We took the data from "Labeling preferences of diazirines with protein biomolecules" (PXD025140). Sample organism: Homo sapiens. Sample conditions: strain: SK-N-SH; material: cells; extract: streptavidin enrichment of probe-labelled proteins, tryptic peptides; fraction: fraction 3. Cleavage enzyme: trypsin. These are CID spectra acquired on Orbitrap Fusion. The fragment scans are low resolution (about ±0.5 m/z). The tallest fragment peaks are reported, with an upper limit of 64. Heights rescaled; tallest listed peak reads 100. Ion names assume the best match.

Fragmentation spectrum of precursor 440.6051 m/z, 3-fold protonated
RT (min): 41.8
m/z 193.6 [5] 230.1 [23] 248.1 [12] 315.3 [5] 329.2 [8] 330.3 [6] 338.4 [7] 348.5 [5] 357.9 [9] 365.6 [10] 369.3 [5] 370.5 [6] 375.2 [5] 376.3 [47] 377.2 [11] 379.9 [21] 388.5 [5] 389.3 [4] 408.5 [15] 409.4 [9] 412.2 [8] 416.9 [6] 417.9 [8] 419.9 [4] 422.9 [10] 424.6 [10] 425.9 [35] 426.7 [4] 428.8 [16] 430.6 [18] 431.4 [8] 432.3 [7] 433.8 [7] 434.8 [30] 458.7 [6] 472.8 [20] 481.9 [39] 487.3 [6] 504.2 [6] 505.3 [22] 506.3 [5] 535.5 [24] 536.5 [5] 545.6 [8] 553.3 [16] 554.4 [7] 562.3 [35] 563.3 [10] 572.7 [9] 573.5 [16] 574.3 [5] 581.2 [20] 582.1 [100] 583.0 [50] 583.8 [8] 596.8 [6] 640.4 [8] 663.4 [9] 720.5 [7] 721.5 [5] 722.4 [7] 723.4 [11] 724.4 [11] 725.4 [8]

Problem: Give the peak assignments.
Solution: {"376.3": "y1", "505.3": "y2", "562.3": "y3", "663.4": "y4", "329.2": "b4^2", "379.9": "b5^2", "408.5": "b6^2", "472.8": "b7^2", "487.3": "y2-H2O", "553.3": "b3-NH3", "434.8": "prec-H2O^3", "377.2": "y1+i", "506.3": "y2+i", "554.4": "b3-NH3+i", "563.3": "y3+i"}

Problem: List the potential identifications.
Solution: (+229.16)-RALSTGEK(+229.16) (0.99)

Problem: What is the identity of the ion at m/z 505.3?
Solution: Ion: y2. m/z: 505.3. Corresponds to the last 2 residues (EK), charge 1+.

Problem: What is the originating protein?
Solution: Peptidyl-prolyl cis-trans isomerase A-like 4F (PPIAL4F, P0DN26), residues 37 to 44; number of other genes with the same peptide: 6.

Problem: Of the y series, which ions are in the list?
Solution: y1, y2, y3 and y4.